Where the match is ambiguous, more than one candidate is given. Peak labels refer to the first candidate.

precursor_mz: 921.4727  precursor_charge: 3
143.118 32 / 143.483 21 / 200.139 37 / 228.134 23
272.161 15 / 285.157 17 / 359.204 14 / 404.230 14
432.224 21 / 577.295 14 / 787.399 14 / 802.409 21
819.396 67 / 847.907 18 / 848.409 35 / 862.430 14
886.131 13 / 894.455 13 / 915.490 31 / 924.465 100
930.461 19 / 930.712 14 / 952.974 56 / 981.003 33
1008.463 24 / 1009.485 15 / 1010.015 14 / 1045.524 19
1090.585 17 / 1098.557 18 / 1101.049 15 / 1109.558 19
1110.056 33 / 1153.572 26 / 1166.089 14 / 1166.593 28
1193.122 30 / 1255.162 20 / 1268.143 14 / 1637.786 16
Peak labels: {"a2": 200.139, "b2": 228.134, "b3": 285.157, "y3": 359.204, "a4": 404.230, "b4": 432.224, "y10++": 577.295, "y14-CH4SO++": 787.399, "b7": 802.409, "y14++": 819.396, "b8": 915.490, "y16++": 924.465, "y17++": 981.003, "y18++": 1045.524, "y19-NH3++": 1101.049, "y19++": 1109.558, "y19++ isotope": 1110.056, "y10": 1153.572, "y20++": 1166.089, "y20++ isotope": 1166.593, "y22++": 1268.143, "y14": 1637.786}
Match: [Carbamidomethyl]-GLGFLQEIPIPSNWPVDAM[Oxidation]KHSPR
Probability correct: 35%

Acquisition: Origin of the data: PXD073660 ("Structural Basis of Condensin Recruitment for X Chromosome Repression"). This one is from Caenorhabditis elegans. Experimental condition: treatment: BS3 cross-linking; dose: 0.5 mM BS3; extract: in-gel trypsin digest of cross-linked bands. Peptides were generated by digestion with trypsin. Run on Orbitrap Ascend.